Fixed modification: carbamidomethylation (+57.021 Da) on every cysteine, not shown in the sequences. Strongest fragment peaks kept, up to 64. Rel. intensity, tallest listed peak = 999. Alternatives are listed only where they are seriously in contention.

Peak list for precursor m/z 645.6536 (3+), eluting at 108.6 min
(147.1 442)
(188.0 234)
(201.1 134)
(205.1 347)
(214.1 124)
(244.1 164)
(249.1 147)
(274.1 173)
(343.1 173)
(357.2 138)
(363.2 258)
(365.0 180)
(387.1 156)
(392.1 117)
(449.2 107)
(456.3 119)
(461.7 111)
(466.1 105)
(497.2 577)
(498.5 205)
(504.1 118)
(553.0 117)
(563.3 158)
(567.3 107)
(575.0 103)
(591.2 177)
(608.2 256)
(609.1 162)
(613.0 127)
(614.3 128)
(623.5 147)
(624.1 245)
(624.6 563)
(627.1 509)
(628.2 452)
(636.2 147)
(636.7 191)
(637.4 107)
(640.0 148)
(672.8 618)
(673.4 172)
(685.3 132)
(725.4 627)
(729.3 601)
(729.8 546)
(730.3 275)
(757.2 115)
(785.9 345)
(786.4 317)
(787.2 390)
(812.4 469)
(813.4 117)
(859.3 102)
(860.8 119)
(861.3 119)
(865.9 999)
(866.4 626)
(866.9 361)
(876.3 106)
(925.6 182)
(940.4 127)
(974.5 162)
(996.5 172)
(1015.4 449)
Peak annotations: 205.1 is b2; 249.1 is y4 2+; 365.0 is b3; 449.2 is y11 3+; 497.2 is y4; 563.3 is a5; 591.2 is b5; 640.0 is precursor-H2O 3+; 672.8 is y11 2+; 729.3 is y12 2+; 785.9 is y13 2+; 859.3 is y7; 865.9 is y14 2+; 974.5 is y8
ID: GM[Oxidation]CLLEQIDSFKPPQR, firm
Modifications: oxidation on M2 | Monoisotopic mass: 1933.9390 Da | Precursor error: -0.0 ppm | Matched intensity: 29% | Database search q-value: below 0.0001 | Source protein: HBS1-like protein (Hbs1l, Q69ZS7) | Residues: 465-480 | Organism: Mus musculus | Stretches of unproven order: G1-M2, E6-I8, S10-K12, P13-R16

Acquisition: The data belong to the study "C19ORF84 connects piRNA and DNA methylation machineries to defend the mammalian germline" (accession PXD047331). The sample under study is from Mus musculus. The proteins had been digested by trypsin. MS/MS on Orbitrap Fusion Lumos, fragmentation by HCD. The fragment scans are low resolution (about ±0.5 m/z).